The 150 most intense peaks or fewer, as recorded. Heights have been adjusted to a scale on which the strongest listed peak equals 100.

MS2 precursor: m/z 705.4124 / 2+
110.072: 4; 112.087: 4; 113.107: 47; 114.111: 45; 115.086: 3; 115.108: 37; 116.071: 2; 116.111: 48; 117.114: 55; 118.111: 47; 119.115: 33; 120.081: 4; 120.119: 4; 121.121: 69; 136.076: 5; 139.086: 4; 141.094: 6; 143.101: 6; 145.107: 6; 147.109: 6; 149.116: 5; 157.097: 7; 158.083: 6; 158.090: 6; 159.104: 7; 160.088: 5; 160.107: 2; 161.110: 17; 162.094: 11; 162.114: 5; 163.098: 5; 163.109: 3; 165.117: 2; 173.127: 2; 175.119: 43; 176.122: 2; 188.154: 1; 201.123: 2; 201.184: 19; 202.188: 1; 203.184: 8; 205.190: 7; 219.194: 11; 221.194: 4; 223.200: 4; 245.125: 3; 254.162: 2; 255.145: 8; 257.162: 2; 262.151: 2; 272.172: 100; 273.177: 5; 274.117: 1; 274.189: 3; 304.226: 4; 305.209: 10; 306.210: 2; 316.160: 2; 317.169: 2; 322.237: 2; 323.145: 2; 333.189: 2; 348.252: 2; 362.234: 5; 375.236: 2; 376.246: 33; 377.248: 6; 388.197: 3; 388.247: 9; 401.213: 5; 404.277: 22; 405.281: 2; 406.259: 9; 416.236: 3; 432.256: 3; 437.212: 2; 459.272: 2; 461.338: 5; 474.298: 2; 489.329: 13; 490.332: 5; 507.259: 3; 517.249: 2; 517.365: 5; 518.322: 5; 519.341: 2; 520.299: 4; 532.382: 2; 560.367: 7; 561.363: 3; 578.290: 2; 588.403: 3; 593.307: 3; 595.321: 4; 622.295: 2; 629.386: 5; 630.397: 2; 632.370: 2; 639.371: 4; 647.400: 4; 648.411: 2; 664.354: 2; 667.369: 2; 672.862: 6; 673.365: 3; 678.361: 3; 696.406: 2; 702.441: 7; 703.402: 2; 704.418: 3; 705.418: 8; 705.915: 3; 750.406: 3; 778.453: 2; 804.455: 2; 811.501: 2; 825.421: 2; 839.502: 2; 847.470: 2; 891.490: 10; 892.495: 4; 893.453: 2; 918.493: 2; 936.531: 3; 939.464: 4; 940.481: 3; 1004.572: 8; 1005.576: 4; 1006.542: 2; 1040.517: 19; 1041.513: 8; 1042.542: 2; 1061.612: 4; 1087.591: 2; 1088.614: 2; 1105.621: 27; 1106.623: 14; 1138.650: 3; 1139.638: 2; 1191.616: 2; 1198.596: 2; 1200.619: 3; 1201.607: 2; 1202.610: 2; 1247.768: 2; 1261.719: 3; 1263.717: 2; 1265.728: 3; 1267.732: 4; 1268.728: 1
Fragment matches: 110.072 Imm-H; 112.087 Imm-R-NH3; 113.107 tag reporter; 114.111 tag reporter; 115.108 tag reporter; 116.111 tag reporter; 117.114 tag reporter; 118.111 tag reporter; 119.115 tag reporter; 120.119 tag reporter; 121.121 tag reporter; 158.090 y1-NH3; 175.119 y1; 176.122 y1 M+1; 254.162 y2-H2O; 255.145 y2-NH3; 272.172 y2; 273.177 y2 M+1; 323.145 int(ANH); 404.277 b1; 405.281 b1 M+1; 437.212 int(HALD); 517.365 b2; 588.403 b3; 696.406 prec-H2O 2+; 702.441 b4; 839.502 b5; 893.453 y8; 1006.542 y9; 1138.650 b8
Proposed peptides:
* [iTRAQ8plex]-VIANHALDPR (near certain)
Mods: an iTRAQ 8-plex tag on the N-terminus | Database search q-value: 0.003 | Protein: RanBD1 domain-containing protein (PTTT1_LOCUS1947, A0A8J9T4H2) | Location: 58-67 | Neutral mass: 1408.810 Da

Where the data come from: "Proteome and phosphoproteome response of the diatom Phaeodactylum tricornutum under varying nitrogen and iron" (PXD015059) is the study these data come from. Species: Phaeodactylum tricornutum. Sample conditions: material: cells. Proteins were cut into peptides with trypsin. For these measurements the instrument was LTQ Orbitrap Velos.